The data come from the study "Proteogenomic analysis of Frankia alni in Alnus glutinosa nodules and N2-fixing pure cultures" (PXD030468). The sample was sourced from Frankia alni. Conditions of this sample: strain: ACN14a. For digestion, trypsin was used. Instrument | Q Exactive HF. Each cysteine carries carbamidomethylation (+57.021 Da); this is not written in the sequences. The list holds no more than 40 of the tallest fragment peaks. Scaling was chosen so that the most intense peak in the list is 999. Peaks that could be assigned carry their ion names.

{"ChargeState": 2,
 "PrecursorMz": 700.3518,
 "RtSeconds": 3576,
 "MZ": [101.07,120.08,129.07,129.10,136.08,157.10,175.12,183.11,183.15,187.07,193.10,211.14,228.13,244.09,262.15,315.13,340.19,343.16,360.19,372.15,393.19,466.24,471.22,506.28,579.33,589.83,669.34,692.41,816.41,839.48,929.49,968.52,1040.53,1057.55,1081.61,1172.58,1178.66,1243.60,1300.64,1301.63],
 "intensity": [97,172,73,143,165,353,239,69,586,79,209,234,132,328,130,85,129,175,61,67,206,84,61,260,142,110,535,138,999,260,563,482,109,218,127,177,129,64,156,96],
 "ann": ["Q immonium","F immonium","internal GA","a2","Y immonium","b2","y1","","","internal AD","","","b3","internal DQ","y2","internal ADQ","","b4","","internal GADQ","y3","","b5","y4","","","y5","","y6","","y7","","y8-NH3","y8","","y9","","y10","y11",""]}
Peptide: VGADQLFYLMSR (good, 90%)
PTMs: none
Formula: C63H98N16O18S
Calculated monoisotopic mass: 1398.6966 Da
Explained intensity: 66%
Backbone bonds with an ion: 11 of 11
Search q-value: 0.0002
Organism: Frankia alni
Neutral mass: 1398.689 Da
Order not fixed by the main ion series: none